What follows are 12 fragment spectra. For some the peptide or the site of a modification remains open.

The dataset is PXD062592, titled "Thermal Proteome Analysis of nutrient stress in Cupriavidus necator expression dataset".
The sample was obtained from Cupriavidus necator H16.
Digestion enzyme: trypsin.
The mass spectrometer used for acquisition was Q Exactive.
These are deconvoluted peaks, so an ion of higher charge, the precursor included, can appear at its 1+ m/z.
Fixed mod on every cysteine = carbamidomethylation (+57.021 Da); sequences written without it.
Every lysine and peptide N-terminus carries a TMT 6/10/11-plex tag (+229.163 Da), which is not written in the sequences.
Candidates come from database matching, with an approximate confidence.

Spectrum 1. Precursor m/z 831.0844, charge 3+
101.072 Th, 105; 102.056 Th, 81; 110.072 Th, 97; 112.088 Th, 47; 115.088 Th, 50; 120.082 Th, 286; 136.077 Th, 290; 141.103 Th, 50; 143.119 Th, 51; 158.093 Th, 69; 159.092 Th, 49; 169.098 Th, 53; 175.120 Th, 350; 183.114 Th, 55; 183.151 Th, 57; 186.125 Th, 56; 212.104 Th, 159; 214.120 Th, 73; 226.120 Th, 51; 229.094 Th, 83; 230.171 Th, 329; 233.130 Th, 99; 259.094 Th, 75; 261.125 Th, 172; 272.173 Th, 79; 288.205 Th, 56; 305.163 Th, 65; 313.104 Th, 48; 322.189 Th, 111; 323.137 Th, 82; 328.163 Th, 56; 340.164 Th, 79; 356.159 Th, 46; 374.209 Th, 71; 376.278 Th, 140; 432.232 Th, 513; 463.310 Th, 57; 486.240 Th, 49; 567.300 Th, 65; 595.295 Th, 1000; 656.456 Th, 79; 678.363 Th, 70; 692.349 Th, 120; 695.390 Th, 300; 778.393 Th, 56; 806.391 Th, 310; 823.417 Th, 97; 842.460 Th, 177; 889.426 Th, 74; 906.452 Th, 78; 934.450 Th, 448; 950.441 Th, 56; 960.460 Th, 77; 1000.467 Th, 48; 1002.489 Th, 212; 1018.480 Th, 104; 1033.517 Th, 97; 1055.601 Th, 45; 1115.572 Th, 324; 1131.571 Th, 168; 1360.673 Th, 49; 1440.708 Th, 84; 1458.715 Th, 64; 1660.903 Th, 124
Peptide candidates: unidentified

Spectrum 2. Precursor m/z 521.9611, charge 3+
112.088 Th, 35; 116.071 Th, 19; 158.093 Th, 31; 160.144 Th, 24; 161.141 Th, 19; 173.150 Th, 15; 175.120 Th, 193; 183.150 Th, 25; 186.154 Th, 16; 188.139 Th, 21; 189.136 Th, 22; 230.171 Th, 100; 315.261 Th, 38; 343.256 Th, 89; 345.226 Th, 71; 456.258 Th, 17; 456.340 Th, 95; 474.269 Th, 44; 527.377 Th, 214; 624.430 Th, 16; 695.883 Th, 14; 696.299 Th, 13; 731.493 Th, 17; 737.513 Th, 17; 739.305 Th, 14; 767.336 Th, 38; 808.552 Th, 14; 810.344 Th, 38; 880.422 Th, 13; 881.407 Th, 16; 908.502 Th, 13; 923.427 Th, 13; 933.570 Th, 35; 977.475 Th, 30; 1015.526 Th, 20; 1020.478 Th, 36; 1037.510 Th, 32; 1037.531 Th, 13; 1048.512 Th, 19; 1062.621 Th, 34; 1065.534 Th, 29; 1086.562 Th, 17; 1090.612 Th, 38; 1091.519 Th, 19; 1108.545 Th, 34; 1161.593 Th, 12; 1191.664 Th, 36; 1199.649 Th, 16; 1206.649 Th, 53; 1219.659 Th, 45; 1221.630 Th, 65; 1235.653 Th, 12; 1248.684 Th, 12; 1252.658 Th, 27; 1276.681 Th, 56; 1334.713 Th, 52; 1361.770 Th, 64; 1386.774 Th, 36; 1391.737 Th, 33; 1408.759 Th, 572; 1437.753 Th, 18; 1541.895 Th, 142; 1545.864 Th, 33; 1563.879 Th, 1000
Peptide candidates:
1) LIAPIAMEEGLR, carrying a sodium ion in place of a proton (+21.982 Da) at an undetermined site, probable
From protein: Elongation factor Tu (tuf1, Q0K5Z9)
Matched peaks: 175.120 -> y1; 345.226 -> y3; 474.269 -> y4; 1037.510 -> y9; 1108.545 -> y10; 1221.630 -> y11; 343.256 -> b1; 456.340 -> b2; 527.377 -> b3; 624.430 -> b4; 737.513 -> b5; 808.552 -> b6; 1090.612 -> b8; 1219.659 -> b9; 1276.681 -> b10; 158.093 -> y1-NH3; 456.258 -> y4-H2O; 739.305 -> y6-NH3; 810.344 -> y7-NH3; 923.427 -> y8-NH3; 1020.478 -> y9-NH3; 1091.519 -> y10-NH3; 315.261 -> a1; 1062.621 -> a8; 1191.664 -> a9; 1248.684 -> a10; 1563.879 -> precursor; 112.088 -> imm(R-NH3); 230.171 -> cleaved tag

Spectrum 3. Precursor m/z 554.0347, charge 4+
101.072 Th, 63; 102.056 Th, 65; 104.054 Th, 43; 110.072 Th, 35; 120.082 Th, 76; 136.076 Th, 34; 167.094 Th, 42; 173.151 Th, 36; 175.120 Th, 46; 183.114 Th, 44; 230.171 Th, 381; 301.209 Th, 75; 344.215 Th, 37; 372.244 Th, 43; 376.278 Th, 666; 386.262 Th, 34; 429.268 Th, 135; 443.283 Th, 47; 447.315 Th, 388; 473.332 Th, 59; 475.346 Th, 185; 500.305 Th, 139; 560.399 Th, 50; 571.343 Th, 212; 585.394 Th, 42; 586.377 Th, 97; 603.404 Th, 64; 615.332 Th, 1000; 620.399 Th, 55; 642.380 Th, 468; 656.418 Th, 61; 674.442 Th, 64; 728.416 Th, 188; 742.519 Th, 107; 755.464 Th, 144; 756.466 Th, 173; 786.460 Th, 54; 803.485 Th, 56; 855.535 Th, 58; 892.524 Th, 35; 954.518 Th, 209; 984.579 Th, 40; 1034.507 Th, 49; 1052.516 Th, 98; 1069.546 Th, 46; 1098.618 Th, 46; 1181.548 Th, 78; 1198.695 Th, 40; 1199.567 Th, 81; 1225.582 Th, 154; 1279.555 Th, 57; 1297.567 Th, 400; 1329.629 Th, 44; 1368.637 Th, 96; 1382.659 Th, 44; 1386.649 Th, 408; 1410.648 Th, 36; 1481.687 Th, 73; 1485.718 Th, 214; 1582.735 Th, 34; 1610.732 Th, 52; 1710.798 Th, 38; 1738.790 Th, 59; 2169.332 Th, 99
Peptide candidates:
1) AAGADIVGMEDLAEQVK with a calcium ion in place of two protons (+37.947 Da) (unlocalised), probable
From protein: Large ribosomal subunit protein uL1 (rplA, Q0K603)
Matched peaks: 376.278 -> y1; 475.346 -> y2; 603.404 -> y3; 803.485 -> y5; 1069.546 -> y7; 1329.629 -> y9; 1386.649 -> y10; 1485.718 -> y11; 301.209 -> b1; 372.244 -> b2; 429.268 -> b3; 500.305 -> b4; 615.332 -> b5; 728.416 -> b6; 1297.567 -> b11; 1410.648 -> b12; 1481.687 -> b13; 1610.732 -> b14; 1738.790 -> b15; 585.394 -> y3-H2O; 586.377 -> y3-NH3; 786.460 -> y5-NH3; 1052.516 -> y7-NH3; 1368.637 -> y10-H2O; 1279.555 -> b11-H2O; 1382.659 -> a12; 1582.735 -> a14; 1710.798 -> a15; 101.072 -> imm(Q); 102.056 -> imm(E); 104.054 -> imm(M); 230.171 -> cleaved tag

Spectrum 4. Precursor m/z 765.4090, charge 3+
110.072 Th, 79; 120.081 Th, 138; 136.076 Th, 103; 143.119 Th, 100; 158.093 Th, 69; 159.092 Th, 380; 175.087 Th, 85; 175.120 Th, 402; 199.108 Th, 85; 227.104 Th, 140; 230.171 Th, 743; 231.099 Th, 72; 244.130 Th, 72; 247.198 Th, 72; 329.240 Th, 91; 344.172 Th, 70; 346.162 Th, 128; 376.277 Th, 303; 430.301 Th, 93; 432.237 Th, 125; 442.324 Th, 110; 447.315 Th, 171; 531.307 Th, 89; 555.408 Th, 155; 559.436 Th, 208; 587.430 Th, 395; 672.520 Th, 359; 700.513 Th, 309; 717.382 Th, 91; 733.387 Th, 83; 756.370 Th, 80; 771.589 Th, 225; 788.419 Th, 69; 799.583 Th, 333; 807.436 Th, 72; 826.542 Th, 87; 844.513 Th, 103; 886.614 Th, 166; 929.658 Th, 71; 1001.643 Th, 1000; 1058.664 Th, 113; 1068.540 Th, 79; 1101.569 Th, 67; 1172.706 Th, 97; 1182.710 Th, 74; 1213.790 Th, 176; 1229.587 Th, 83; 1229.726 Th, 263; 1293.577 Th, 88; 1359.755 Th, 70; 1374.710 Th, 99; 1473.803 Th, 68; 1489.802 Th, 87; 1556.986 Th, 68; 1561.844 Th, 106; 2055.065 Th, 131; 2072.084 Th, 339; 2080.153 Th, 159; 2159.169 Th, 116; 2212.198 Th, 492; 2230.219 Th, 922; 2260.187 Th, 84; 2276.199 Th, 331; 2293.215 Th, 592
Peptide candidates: none found

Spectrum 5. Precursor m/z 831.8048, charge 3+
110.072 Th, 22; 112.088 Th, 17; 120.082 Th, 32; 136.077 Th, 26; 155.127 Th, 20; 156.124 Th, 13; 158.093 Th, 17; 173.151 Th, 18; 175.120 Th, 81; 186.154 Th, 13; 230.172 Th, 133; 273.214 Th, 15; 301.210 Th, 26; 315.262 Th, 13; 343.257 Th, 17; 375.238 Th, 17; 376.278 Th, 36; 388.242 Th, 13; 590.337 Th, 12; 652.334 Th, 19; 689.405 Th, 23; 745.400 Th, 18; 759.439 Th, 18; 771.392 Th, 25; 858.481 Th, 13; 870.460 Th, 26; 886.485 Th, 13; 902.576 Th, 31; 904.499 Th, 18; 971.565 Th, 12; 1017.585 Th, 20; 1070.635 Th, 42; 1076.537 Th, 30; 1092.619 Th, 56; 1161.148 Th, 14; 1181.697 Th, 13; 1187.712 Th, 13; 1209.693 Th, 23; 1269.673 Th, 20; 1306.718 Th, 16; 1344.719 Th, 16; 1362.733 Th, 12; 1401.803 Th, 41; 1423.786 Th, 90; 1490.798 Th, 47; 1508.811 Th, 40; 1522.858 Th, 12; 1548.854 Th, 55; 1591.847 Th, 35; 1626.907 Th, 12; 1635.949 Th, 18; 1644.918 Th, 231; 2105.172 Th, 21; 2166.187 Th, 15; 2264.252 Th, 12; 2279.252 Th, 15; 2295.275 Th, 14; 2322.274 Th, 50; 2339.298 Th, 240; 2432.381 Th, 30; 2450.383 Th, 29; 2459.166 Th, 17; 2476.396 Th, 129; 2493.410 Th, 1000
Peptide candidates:
1) VKSEVGEVDVLINNAGITR with a sodium ion in place of a proton (+21.982 Da); the site is not settled, possible
Matched peaks: 175.120 -> y1; 745.400 -> y7; 858.481 -> y8; 971.565 -> y9; 1070.635 -> y10; 1306.718 -> y12; 1591.847 -> y15; 902.576 -> b4; 1187.712 -> b7; 1423.786 -> b9; 1522.858 -> b10; 1635.949 -> b11; 2105.172 -> b16; 158.093 -> y1-NH3; 2493.410 -> precursor; 112.088 -> imm(R-NH3); 230.172 -> cleaved tag

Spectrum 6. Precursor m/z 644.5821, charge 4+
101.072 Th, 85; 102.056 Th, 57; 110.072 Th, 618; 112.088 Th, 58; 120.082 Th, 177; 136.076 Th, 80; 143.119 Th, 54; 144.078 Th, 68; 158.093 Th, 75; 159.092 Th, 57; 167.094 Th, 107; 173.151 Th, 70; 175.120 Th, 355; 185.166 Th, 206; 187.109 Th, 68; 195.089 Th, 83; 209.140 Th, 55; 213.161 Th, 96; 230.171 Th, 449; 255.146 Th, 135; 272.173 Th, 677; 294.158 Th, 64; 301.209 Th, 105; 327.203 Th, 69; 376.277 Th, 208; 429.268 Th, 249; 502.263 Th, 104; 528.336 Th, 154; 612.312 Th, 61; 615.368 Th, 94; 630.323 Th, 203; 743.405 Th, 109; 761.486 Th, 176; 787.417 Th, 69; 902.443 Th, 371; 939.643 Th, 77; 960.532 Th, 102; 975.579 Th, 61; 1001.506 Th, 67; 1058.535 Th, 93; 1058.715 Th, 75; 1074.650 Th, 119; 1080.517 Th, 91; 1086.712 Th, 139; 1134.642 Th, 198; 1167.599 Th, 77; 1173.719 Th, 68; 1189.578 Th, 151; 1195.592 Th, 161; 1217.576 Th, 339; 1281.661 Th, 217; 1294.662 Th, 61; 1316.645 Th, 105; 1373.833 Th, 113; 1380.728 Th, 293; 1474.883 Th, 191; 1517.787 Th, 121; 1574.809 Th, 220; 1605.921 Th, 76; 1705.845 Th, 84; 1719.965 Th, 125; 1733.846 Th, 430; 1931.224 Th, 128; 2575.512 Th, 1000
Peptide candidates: not identified

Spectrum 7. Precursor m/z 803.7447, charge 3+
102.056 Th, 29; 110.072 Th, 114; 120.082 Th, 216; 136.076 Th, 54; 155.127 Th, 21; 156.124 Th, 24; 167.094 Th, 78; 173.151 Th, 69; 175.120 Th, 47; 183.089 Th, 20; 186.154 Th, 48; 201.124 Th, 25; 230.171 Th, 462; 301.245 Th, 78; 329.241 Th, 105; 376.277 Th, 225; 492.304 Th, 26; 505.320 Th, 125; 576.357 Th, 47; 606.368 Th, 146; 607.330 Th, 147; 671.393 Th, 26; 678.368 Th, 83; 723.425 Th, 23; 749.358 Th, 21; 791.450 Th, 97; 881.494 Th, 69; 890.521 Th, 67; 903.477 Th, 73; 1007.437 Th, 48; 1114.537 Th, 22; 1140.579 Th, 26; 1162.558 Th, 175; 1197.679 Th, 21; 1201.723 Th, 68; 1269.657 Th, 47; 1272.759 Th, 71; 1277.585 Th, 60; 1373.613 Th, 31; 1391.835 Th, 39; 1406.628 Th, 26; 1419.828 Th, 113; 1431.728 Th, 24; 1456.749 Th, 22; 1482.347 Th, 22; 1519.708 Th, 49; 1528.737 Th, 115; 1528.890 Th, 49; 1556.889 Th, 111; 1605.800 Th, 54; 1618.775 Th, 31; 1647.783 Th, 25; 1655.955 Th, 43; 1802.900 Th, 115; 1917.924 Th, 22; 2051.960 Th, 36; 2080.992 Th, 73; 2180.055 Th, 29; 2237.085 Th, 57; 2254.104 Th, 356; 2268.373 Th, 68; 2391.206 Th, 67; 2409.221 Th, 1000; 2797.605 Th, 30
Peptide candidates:
1) VYDALVLEDSGDASFAEK with a sodium ion in place of a proton (+21.982 Da) (unlocalised), probable
From protein: ATP synthase subunit beta (atpD, Q0K5M7)
Matched peaks: 376.277 -> y1; 505.320 -> y2; 576.357 -> y3; 723.425 -> y4; 881.494 -> y6; 1162.558 -> y9; 1277.585 -> y10; 1406.628 -> y11; 1519.708 -> y12; 1618.775 -> y13; 1802.900 -> y15; 1917.924 -> y16; 2080.992 -> y17; 329.241 -> b1; 492.304 -> b2; 607.330 -> b3; 678.368 -> b4; 791.450 -> b5; 890.521 -> b6; 1528.737 -> b12; 301.245 -> a1; 2409.221 -> precursor; 102.056 -> imm(E); 120.082 -> imm(F); 136.076 -> imm(Y); 230.171 -> cleaved tag

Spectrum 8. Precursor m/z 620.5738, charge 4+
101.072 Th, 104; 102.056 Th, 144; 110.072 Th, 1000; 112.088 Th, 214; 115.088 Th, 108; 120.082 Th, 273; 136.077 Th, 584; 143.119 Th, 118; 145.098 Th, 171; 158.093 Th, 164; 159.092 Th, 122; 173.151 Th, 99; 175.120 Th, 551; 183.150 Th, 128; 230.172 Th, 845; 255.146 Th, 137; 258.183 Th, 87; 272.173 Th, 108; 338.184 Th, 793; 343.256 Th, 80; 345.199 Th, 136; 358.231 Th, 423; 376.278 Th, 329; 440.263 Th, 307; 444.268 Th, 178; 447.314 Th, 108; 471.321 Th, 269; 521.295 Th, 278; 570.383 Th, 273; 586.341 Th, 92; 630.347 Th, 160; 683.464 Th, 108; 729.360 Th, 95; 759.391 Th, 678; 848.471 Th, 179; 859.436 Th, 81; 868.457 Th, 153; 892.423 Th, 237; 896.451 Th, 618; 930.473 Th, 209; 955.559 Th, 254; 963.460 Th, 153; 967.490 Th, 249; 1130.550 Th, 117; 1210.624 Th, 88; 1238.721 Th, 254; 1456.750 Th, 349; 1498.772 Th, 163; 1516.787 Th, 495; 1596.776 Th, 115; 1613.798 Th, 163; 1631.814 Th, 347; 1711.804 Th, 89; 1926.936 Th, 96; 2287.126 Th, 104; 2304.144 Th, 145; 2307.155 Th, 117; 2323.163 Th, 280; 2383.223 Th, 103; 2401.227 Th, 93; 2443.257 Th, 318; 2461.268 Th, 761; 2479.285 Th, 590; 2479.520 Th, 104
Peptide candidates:
1) QYVIDDYKQYNLPAPR, carrying a calcium ion in place of two protons (+37.947 Da) at an undetermined site, probable
From protein: Hypothetical membrane associated protein (H16_A0407, Q0KEL4)
Matched peaks: 175.120 -> y1; 272.173 -> y2; 440.263 -> y4; 1631.814 -> y11; 930.473 -> y13^2; 358.231 -> b1; 521.295 -> b2; 848.471 -> b5; 1926.936 -> b11; 158.093 -> y1-NH3; 255.146 -> y2-NH3; 1613.798 -> y11-H2O; 2479.285 -> precursor; 101.072 -> imm(Q); 112.088 -> imm(R-NH3); 136.077 -> imm(Y); 230.172 -> cleaved tag

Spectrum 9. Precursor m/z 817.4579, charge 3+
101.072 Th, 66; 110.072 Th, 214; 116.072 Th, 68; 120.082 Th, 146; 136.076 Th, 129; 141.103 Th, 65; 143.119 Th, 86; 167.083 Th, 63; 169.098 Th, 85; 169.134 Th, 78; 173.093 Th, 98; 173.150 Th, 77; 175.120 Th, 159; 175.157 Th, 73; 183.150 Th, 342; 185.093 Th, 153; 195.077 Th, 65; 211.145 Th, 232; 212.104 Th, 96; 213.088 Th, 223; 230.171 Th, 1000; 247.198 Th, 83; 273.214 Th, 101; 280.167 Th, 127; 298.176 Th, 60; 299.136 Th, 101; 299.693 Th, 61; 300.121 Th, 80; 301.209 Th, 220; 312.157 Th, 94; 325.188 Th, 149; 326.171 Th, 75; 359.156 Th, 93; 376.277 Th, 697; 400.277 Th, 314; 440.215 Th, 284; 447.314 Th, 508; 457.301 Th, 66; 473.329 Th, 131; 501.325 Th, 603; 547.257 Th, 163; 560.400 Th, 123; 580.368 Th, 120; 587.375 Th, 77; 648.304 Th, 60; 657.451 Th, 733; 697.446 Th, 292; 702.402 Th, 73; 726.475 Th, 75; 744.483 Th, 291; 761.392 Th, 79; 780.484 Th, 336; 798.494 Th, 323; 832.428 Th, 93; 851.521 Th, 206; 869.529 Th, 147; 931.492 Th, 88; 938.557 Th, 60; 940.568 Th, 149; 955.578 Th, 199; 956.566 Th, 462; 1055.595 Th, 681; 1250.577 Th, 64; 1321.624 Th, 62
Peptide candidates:
1) AVTPVTAADPLNDPN[+0.9840]SPLAK, likely
2) AVTPVTAADPLN[+0.9840]DPNSPLAK, unlikely
Localization is not certain.
From protein: Peptidoglycan-associated lipoprotein (opcL, Q0K7W6)
Matched peaks (best match): 376.277 -> y1; 447.314 -> y2; 560.400 -> y3; 657.451 -> y4; 744.483 -> y5; 956.566 -> y7; 301.209 -> b1; 400.277 -> b2; 501.325 -> b3; 697.446 -> b5; 798.494 -> b6; 869.529 -> b7; 940.568 -> b8; 1055.595 -> b9; 726.475 -> y5-H2O; 938.557 -> y7-H2O; 580.368 -> b4-H2O; 780.484 -> b6-H2O; 851.521 -> b7-H2O; 273.214 -> a1; 473.329 -> a3; 167.083 -> internal-SP-H2O; 173.093 -> internal-TA; 183.150 -> internal-PL-CO; 185.093 -> internal-SP; 211.145 -> internal-PL; 213.088 -> internal-DP; 280.167 -> internal-VTP-H2O; 298.176 -> internal-VTP; 300.121 -> internal-PN[+0.9840]S; 325.188 -> internal-PLN; 326.171 -> internal-DPL; 359.156 -> internal-TAAD; 440.215 -> internal-DPLN; 230.171 -> cleaved tag

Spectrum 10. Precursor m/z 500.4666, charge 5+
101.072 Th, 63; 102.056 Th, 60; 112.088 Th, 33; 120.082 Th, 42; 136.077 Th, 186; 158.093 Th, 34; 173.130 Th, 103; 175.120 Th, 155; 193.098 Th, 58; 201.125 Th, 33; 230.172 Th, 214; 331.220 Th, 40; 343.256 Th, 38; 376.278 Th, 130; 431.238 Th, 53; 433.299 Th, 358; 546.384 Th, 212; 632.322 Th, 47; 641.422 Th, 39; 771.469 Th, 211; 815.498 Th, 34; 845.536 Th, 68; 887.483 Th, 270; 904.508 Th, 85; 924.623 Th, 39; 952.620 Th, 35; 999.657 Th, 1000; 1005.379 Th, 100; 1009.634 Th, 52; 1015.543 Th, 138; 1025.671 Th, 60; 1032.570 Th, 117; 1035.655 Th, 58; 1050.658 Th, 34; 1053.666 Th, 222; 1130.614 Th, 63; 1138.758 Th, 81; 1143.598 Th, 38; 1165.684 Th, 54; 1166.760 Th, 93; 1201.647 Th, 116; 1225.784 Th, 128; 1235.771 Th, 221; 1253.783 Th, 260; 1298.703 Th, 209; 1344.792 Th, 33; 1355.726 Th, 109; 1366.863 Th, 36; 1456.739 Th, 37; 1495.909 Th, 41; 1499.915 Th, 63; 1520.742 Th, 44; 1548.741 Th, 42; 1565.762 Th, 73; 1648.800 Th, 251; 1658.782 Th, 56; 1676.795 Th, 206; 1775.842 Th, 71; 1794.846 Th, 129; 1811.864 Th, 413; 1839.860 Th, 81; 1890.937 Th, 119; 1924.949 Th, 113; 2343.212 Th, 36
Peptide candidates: not identified

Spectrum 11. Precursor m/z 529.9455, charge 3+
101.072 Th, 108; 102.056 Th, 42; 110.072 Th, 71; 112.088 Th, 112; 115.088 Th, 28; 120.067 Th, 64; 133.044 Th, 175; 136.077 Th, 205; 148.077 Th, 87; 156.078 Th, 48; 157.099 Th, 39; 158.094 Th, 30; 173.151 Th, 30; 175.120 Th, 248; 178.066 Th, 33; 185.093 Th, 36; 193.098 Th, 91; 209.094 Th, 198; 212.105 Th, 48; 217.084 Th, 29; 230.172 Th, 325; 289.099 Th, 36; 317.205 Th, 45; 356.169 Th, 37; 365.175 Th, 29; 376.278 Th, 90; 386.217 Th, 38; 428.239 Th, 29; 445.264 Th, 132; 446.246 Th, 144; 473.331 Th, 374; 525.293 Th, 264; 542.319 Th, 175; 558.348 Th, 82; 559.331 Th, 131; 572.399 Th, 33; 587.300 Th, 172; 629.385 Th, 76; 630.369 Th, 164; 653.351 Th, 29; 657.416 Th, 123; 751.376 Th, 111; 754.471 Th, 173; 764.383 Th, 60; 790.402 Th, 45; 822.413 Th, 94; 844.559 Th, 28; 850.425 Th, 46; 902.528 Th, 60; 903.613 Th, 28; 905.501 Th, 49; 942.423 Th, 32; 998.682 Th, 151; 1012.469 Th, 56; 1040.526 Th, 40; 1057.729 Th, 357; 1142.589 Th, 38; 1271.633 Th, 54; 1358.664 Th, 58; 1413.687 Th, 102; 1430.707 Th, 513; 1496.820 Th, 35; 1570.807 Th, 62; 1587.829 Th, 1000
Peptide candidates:
1) SQ[+0.9840]IACQQPNRR, confident
Chemical formula: C61[13C]4H111N22[15N]O21S
Theoretical neutral mass: 1586.8150 Da
Error: -0.2 ppm
Intensity explained: 44%
Backbone bonds with an ion: 8 of 10
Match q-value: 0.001
From protein: OmpA family protein (H16_A0788, Q0KDI6)
Order not fixed by the main ion series: N9-R10
Matched peaks: 175.120 -> y1; 445.264 -> y3; 542.319 -> y4; 1142.589 -> y9; 1271.633 -> y10; 317.205 -> b1; 446.246 -> b2; 559.331 -> b3; 630.369 -> b4; 790.402 -> b5; 158.094 -> y1-NH3; 525.293 -> y4-NH3; 653.351 -> y5-NH3; 1012.469 -> y8-NH3; 428.239 -> b2-H2O; 1587.829 -> precursor; 101.072 -> imm(Q); 112.088 -> imm(R-NH3); 133.044 -> imm(C(cam)); 230.172 -> cleaved tag

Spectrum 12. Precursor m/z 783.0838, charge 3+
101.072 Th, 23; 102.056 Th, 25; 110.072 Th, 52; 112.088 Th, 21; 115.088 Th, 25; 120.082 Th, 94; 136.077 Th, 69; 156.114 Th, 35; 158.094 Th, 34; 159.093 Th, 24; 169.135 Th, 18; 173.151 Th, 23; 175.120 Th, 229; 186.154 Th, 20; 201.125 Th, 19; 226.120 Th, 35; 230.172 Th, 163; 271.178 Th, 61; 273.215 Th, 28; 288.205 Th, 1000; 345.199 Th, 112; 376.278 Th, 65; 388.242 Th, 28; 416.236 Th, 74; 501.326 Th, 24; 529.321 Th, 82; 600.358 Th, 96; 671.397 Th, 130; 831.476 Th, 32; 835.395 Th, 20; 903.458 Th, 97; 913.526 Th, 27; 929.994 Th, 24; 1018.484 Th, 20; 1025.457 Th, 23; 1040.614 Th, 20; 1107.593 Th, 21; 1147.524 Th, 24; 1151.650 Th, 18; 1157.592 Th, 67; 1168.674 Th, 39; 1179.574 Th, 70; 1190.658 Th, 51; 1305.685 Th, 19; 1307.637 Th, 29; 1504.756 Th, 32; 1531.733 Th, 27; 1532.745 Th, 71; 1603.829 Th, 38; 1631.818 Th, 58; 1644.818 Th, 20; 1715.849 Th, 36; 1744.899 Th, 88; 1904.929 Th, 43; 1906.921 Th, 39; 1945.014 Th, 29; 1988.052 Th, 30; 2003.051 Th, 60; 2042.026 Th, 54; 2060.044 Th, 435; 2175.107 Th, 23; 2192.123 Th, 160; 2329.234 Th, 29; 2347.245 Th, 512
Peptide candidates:
1) DALAALEEDQPQVLISDIR with a sodium ion in place of a proton (+21.982 Da) (unlocalised), probable
From protein: DNA-binding transcriptional regulator NtrC (ntrC, Q0K993)
Matched peaks: 175.120 -> y1; 288.205 -> y2; 1040.614 -> y9; 1168.674 -> y10; 2003.051 -> y18; 345.199 -> b1; 416.236 -> b2; 529.321 -> b3; 600.358 -> b4; 671.397 -> b5; 913.526 -> b7; 1179.574 -> b9; 1307.637 -> b10; 1532.745 -> b12; 1631.818 -> b13; 1744.899 -> b14; 1945.014 -> b16; 2060.044 -> b17; 158.094 -> y1-NH3; 271.178 -> y2-NH3; 1151.650 -> y10-NH3; 2042.026 -> b17-H2O; 388.242 -> a2; 501.326 -> a3; 1504.756 -> a12; 1603.829 -> a13; 2347.245 -> precursor; 201.125 -> internal-IS; 226.120 -> internal-QP; 101.072 -> imm(Q); 102.056 -> imm(E); 112.088 -> imm(R-NH3); 230.172 -> cleaved tag